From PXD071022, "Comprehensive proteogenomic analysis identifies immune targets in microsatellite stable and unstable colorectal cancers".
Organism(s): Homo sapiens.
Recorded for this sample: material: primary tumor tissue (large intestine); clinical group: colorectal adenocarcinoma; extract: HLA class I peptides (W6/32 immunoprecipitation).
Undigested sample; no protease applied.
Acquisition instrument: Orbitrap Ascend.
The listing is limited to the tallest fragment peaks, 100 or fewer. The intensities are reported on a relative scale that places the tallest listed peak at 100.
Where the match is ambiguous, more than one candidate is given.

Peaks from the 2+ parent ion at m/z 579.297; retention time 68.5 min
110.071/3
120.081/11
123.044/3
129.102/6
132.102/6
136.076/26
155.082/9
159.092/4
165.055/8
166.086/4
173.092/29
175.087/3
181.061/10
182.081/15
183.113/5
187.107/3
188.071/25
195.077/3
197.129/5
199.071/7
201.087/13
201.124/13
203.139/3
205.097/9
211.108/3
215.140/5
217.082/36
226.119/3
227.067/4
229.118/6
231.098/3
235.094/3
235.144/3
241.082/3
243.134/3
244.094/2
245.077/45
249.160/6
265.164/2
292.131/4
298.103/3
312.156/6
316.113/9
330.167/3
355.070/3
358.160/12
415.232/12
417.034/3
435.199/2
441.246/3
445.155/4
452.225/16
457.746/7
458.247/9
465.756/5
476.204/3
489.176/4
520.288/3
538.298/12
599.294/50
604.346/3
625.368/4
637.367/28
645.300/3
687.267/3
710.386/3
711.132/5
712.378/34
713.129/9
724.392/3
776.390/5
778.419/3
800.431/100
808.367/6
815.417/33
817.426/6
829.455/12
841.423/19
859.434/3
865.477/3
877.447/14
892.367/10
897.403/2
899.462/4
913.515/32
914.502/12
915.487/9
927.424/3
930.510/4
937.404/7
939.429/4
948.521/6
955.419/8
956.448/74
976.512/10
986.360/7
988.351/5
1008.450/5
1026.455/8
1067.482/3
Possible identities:
1. DEIYVRTVY (confidence 99%)
Formula: C53H80N12O17; Backbone bonds with an ion: 7 of 8; Species: Homo sapiens; Order not shown by the fragments: D1-E2
Fragment annotation: 136.076 is immonium Y, 182.081 is y1, 217.082 is a2, 227.067 is b2-H2O, 245.077 is b2, 330.167 is a3, 358.160 is b3, 520.288 is y4-H2O, 538.298 is y4, 637.367 is y5, 776.390 is b6, 800.431 is y6, 859.434 is b7-H2O, 877.447 is b7, 913.515 is y7, 948.521 is a8, 976.512 is b8